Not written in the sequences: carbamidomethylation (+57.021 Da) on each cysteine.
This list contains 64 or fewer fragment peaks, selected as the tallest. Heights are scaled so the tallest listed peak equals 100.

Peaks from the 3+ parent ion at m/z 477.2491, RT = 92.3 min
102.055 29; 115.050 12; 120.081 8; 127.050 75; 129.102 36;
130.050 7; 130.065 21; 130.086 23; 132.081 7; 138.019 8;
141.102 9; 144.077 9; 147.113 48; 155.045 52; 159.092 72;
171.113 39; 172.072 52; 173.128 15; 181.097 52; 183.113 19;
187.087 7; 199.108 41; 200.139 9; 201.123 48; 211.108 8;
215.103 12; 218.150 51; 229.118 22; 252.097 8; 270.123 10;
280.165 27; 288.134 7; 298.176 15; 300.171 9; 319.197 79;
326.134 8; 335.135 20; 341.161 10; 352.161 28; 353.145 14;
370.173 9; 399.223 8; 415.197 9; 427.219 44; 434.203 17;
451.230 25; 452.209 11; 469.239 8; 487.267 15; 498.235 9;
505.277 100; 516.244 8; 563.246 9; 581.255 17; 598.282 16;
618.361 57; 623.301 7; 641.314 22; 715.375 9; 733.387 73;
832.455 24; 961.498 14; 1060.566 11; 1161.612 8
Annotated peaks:
505.277,y4
319.197,y3
733.387,y6
159.092,imm. W
618.361,y5
172.072,b2
181.097,PT-H2O internal
155.045,b2-NH3
218.150,y2
201.123,y2-NH3
147.113,y1
427.219,PTVE internal
199.108,PT internal
171.113,PT-CO internal
129.102,y1-H2O
102.055,imm. E
352.161,b4-H2O
280.165,PTV-H2O internal
451.230,b5-H2O
832.455,y7
130.086,y1-NH3
229.118,VE internal
641.314,PTVEVD internal
581.255,b6-NH3
598.282,b6
487.267,y4-H2O
298.176,PTV internal
353.145,b4-NH3
961.498,y8
215.103,VD internal
1060.566,y9
452.209,b5-NH3
270.123,WT-H2O internal
200.139,y2-H2O
715.375,y6-H2O
144.077,a2
370.173,b4
300.171,LW internal
415.197,DLW internal
516.244,DLWT internal
252.097,b3-NH3
469.239,b5
211.108,VE-H2O internal
1161.612,y10
288.134,WT internal
Top hit: GNPTVEVDLWTAK
Probability: 0.99
Monoisotopic mass: 1428.7249 Da
Intensity explained: 82%
Bonds covered: 11 of 12

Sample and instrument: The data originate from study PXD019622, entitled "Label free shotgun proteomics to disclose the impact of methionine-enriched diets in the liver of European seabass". Sample source (organism): Dicentrarchus labrax. Sample details: material: liver; time: 85 days of feeding. Digestion protease: trypsin. The data come from Q Exactive.